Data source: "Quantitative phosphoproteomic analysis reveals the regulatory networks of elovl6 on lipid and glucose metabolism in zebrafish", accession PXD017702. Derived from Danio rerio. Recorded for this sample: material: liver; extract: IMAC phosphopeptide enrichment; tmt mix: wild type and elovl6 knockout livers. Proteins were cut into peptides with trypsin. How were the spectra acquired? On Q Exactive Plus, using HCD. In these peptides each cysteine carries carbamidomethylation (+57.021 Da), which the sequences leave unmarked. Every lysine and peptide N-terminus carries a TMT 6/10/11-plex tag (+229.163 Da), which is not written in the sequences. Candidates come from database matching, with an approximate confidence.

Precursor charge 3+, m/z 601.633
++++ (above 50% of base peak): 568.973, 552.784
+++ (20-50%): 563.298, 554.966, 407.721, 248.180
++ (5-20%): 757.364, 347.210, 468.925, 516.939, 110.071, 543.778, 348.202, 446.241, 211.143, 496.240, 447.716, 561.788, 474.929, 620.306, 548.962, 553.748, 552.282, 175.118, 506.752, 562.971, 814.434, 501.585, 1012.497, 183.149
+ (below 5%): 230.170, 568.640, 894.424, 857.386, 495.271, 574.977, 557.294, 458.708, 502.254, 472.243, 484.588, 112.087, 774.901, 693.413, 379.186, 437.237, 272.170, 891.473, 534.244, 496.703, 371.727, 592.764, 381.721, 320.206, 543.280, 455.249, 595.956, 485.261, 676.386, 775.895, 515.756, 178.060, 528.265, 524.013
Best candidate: RGQQDES[+79.9663]PPARPR 90%
PTMs: phosphorylation on S7; Molecular formula: C68[13C]4H121N25[15N]O26P; Matched intensity: 33%; Backbone bonds with an ion: 5 of 12; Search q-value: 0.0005; Source protein: Pre-mRNA-splicing factor CWC22 homolog (cwc22, Q08C72); Residues: 868-880; Order taken from the database: R1-D5, P8-R11
Fragment assignments:
- 112.087: imm R-NH3
- 175.118: y_1
- 230.170: whole tag
- 272.170: y_2
- 347.210: y_6++
- 381.721: y_7-H3PO4++
- 407.721: b_5++
- 446.241: y_8-H3PO4++
- 472.243: b_6++
- 506.752: b_7-H3PO4++
- 568.973: p-H3PO4+++
- 595.956: p-NH3+++
- 676.386: y_6-NH3
- 693.413: y_6
- 814.434: b_5
- 891.473: y_8-H3PO4
- 1012.497: b_7-H3PO4